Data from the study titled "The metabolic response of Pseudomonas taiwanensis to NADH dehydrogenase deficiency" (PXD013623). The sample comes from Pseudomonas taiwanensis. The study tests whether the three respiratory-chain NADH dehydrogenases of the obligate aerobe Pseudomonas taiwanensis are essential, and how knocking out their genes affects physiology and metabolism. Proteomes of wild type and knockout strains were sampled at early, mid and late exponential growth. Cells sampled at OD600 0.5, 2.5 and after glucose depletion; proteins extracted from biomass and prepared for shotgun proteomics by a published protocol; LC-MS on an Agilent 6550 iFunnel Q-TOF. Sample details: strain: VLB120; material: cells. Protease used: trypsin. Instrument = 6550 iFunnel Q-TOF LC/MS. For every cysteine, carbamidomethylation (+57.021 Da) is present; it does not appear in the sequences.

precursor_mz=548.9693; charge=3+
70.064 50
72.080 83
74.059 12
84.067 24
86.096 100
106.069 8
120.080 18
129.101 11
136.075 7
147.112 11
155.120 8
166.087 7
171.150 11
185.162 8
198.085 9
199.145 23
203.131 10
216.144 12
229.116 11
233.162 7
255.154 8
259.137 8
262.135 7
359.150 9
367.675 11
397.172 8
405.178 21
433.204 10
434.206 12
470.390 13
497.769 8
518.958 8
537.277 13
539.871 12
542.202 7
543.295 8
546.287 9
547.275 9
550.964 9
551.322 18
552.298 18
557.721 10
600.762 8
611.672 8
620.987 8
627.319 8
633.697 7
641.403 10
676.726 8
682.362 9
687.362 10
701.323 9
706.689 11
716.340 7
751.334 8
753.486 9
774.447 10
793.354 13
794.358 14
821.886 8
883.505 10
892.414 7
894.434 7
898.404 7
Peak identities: y1 = 147.112, y1^2 = 74.059, y2 = 262.135, y4 = 433.204, y5 = 546.287, y7 = 793.354, y7^2 = 397.172, y8 = 892.414, b2 = 199.145, b8 = 753.486, y1-H2O = 129.101, y3-NH3 = 359.150, a2 = 171.150, prec-NH3^3 = 543.295, imm. V = 72.080, imm. L/I = 86.096
Possible sequences:
* VVITGLGIVSCLGNDK, probability 90%
PTMs: only the fixed ones
Chemical formula: C71H125N19O23S
Precursor error: -3.4 ppm
Bonds covered: 7 of 15
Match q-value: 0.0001
Order taken from the database: I3-I8, S10-C11, G13-N14